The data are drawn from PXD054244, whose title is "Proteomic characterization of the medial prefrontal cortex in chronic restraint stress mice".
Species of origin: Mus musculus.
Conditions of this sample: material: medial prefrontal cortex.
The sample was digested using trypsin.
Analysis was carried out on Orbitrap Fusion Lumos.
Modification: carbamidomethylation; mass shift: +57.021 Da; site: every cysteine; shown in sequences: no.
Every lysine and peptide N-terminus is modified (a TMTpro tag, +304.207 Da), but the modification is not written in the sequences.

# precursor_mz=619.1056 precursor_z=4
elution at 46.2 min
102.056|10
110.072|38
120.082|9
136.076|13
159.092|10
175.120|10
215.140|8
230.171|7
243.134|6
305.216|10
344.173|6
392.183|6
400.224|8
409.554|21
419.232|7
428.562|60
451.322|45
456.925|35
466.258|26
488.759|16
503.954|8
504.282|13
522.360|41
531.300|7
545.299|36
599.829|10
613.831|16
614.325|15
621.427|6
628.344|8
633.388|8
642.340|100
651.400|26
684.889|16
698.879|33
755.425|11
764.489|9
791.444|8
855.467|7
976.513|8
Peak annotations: 642.34 -> b8^2+; 428.56 -> b8^3+; 451.32 -> y1; 522.36 -> y2; 110.07 -> imm H; 545.30 -> b6^2+; 698.88 -> b9^2+; 466.26 -> b9^3+; 651.40 -> y3; 409.55 -> b7^3+; 613.83 -> b7^2+; 488.76 -> b5^2+; 755.43 -> b10^2+; 102.06 -> imm E; 305.22 -> cleaved tag; 764.49 -> y4; 503.95 -> b10^3+; 976.51 -> b5; 633.39 -> y3-H2O; 215.14 -> internal EL-CO; 855.47 -> b12^2+; 243.13 -> internal EL
Interpretation: QREEELHGILAELEAK
Match confidence: 99%
Precursor error: +4.0 ppm; Matched intensity: 74%; Backbone bonds with an ion: 10 of 15; Source protein: E3 ubiquitin-protein ligase LRSAM1 (Lrsam1, Q80ZI6); Location: 524-539; Species: Mus musculus; Precursor neutral mass: 2472.393 Da; Order not shown by the fragments: Q1-E5, A11-E12